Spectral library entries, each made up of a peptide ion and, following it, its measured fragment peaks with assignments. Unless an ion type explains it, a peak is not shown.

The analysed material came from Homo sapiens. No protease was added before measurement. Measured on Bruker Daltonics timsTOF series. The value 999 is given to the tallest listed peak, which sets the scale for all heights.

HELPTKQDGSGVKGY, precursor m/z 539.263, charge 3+
267.105 66 b(2)
362.179 40 b(3)-H2O
367.192 70 y(3)
380.188 60 b(3)
408.714 28 b(7)-H2O 2+
523.277 47 y(5)
533.266 41 p-H2O 3+
578.291 115 b(5)
610.313 30 y(6)
667.345 54 y(7)
706.384 115 b(6)
739.871 42 y(14) 2+
782.359 178 y(8)
893.389 41 y(9)-NH3
910.409 113 y(9)
1231.594 82 b(12)-H2O
1236.607 77 y(12)
1249.616 170 b(12)
1377.708 89 b(13)
1615.788 999 p
ID confidence: 90%

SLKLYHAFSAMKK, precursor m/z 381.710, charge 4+
405.243 147 internal KLY
407.239 190 b(7) 2+
414.210 216 internal LYH
442.301 173 b(4)
460.236 215 y(8) 2+
485.241 139 internal LYHA
524.285 282 b(9) 2+
541.767 224 y(9) 2+
564.313 999 y(5)
605.354 438 b(5)
694.354 211 y(6)-NH3
711.378 522 y(6)
764.399 182 y(7)-H2O
782.408 495 y(7)
813.449 185 b(7)
919.481 283 y(8)
ID confidence: 98%

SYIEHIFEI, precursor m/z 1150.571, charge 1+
380.188 27 internal IEH
475.220 12 b(4)-H2O
527.255 57 internal EHIF
602.288 229 a(5)
630.282 638 b(5)
658.350 181 y(5)
715.375 96 a(6)
725.356 48 b(6)-H2O
743.367 999 b(6)
769.382 24 y(6)-H2O
787.391 114 y(6)
862.445 31 a(7)
872.432 17 b(7)-H2O
890.435 416 b(7)
900.473 43 y(7)
991.488 38 a(8)
1019.478 516 b(8)
1132.560 130 p-H2O
ID confidence: 99%